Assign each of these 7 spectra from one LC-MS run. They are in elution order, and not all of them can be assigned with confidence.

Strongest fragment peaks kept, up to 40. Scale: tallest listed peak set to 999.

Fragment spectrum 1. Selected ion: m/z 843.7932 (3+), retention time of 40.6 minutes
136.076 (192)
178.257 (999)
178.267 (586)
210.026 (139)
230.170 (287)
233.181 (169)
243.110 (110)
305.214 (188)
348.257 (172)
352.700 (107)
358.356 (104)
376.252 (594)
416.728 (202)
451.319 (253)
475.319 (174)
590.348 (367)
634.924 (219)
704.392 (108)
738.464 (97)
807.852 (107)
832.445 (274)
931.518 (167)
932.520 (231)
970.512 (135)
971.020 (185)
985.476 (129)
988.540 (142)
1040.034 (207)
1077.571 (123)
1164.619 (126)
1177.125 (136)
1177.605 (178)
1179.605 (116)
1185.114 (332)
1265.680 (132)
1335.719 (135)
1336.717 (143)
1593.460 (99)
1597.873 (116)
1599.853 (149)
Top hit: (+304.21)-AVDNQVYVATASPARDDK(+304.21) at M+1 (85%); another sequence or form (15%)
Elemental formula: C97[13C]14H180N26[15N]4O36 | Intensity explained: 37% | Cleavages seen: 8 of 17 | Taxon: Mus musculus
Fragment ions:
immonium Y 136.08
tag ion 305.21
a1 348.26
b1 376.25
y1 451.32
b2 475.32
b3 590.35
b4 704.39
b5 832.45
b6 931.52
b6 iso1 932.52
y6-17 988.54
y10 1335.72
y10 iso1 1336.72

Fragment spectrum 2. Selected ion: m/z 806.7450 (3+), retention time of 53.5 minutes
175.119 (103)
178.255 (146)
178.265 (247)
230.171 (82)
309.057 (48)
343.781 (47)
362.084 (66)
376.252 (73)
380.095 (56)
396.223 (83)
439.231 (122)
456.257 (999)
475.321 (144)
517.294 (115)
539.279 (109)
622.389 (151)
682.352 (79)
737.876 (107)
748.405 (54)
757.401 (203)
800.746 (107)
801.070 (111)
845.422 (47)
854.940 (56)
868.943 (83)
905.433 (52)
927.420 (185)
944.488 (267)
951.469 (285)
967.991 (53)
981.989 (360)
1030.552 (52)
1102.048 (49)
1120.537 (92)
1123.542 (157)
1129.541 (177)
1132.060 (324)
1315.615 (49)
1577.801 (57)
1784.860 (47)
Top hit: (+304.21)-PDSWDK(+304.21)DVYPEPPSR, carrying a sodium ion in place of a proton (+21.982 Da) at an undetermined site (90%)
Taxon: Mus musculus
Fragment ions:
y1 175.12
y4-17 439.23
y4 456.26
b2 517.29
y6 682.35
b7^2 737.88
y10^2 757.40
prec-18^3 800.75
prec-17^3 801.07
y7 845.42
b9^2 868.94
b5 905.43
y8 944.49
y13^2 951.47
b11^2 981.99

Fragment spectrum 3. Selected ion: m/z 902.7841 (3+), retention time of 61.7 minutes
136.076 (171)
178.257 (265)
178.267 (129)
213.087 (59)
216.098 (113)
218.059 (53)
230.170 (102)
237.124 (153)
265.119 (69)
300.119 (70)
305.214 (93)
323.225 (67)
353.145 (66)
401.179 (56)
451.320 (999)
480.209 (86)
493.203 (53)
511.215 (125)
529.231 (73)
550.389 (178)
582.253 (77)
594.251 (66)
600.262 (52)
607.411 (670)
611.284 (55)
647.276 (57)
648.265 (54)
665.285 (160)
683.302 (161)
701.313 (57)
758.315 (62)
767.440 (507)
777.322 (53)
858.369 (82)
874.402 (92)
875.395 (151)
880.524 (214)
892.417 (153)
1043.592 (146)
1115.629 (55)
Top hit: TYNTNAQVPDSAGTATAYLC(+57.02)GVK(+304.21) (99%)
Elemental formula: C110[13C]7H185N29[15N]2O40S | Intensity explained: 75% | Cleavages seen: 11 of 22
Fragment ions:
immonium Y 136.08
internal-PD 213.09
internal-NT 216.10
internal-C(+57.02)G 218.06
a2 237.12
b2 265.12
internal-PDS 300.12
tag ion 305.21
internal-NTNA 401.18
y1 451.32
b4 480.21
internal-YNTN 493.20
y2 550.39
b5 594.25
y3 607.41
b6-18 647.28
b6-17 648.27
b6 665.29
y4 767.44
b8-18 874.40
b8-17 875.40
y5 880.52
b8 892.42
y6 1043.59

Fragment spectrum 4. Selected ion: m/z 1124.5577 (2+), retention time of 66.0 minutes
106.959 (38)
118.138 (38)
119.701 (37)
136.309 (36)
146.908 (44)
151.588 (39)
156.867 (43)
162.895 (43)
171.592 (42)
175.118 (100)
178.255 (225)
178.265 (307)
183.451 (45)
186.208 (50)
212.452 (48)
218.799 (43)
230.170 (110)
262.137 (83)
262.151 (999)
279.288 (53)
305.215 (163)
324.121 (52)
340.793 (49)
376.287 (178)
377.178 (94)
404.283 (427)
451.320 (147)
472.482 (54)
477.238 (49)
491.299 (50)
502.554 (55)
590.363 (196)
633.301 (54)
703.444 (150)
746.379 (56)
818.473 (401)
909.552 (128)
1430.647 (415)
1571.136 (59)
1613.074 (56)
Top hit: (+304.21)-VWLDPNETNEIANAN(+0.98)SR (90%)
Elemental formula: C90[13C]7H151N25[15N]2O34 | Intensity explained: 62% | Cleavages seen: 9 of 16 | Taxon: Mus musculus
Fragment ions:
y1 175.12
y2 262.15
tag ion 305.22
a1 376.29
y3 377.18
b1 404.28
b2 590.36
y6 633.30
b3 703.44
y7 746.38
b4 818.47
y13 1430.65

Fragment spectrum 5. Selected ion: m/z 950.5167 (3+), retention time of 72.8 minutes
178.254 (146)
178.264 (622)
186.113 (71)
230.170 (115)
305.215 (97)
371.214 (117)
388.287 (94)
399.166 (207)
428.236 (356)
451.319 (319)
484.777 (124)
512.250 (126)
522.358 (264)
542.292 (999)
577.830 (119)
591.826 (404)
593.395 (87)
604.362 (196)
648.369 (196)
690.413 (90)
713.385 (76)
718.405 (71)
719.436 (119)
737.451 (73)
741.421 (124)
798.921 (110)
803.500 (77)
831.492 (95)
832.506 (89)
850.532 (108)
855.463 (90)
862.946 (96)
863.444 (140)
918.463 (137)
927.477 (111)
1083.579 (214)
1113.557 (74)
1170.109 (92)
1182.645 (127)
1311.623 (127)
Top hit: (+304.21)-LGEHNIDVLEGNEQFINTAK(+304.21) (75%); another sequence or form (25%)
Fragment ions:
tag ion 305.22
b4^2 371.21
b5^2 428.24
y1 451.32
b6^2 484.78
y2 522.36
b7^2 542.29
b8^2 591.83
b3 604.36
b9^2 648.37
y10^2 713.39
y4-18 719.44
y4 737.45
b4 741.42
y5 850.53
b5 855.46
b13^2 862.95
b13^2 iso1 863.44
b14-17^2 918.46
b7 1083.58
b8 1182.65

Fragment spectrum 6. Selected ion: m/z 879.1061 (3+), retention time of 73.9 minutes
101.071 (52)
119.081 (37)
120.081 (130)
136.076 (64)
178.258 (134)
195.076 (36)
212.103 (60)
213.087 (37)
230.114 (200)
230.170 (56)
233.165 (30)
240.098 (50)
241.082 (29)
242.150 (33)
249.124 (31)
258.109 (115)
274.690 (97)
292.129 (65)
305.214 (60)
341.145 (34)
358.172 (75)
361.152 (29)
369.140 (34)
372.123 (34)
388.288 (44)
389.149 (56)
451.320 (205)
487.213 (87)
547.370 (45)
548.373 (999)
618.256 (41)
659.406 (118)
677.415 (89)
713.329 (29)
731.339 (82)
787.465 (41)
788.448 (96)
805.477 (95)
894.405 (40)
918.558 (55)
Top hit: TQQEMLYQTQMSTFIQEPK(+304.21) (99%)
Elemental formula: C109[13C]7H184N26[15N]2O37S2 | Intensity explained: 87% | Cleavages seen: 11 of 18 | Taxon: Mus musculus
Fragment ions:
immonium Q 101.07
immonium F 120.08
immonium Y 136.08
b2-18 212.10
b2-17 213.09
b2 230.11
internal-QE-18 240.10
internal-IQ 242.15
internal-TF 249.12
internal-QE 258.11
y2^2 274.69
internal-YQ 292.13
tag ion 305.21
b3-17 341.15
b3 358.17
internal-TQM 361.15
internal-QEM 389.15
y1 451.32
b4 487.21
y2 548.37
b5 618.26
y3-18 659.41
y3 677.42
b6-18 713.33
b6 731.34
y4-18 787.47
y4-17 788.45
y4 805.48
b7 894.41
y5 918.56

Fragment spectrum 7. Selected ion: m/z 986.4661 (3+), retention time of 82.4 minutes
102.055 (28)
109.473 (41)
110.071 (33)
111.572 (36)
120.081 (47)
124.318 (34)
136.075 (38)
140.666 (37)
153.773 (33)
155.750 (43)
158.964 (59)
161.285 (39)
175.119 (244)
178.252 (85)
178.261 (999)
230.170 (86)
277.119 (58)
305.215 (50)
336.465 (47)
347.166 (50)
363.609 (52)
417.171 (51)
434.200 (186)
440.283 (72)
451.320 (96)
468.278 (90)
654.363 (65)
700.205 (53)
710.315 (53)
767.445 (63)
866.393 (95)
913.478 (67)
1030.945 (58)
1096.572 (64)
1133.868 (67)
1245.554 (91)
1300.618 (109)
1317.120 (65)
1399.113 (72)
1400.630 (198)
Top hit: (+304.21)-YWLEEAEC(+57.02)RDQYSVIFESGDR at M+1 (99%)
Elemental formula: C124[13C]7H191N31[15N]2O43S | Intensity explained: 36% | Cleavages seen: 11 of 20 | Taxon: Mus musculus
Fragment ions:
immonium E 102.06
immonium F 120.08
immonium Y 136.08
y1 175.12
tag ion 305.22
y3 347.17
y4-17 417.17
y4 434.20
a1 440.28
b1 468.28
b2 654.36
y6 710.32
b3 767.45
y14^2 866.39
y17^2 1030.95
b6 1096.57
y11 1300.62

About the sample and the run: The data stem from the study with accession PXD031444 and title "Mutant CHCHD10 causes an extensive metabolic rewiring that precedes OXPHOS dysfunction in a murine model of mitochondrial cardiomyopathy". The sample originates from Mus musculus. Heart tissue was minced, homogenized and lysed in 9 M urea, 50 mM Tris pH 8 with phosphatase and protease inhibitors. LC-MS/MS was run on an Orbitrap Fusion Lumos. Sample details: material: heart. Enzymatic digestion was performed using trypsin. Instrument: Orbitrap Fusion Lumos (fragmentation by HCD).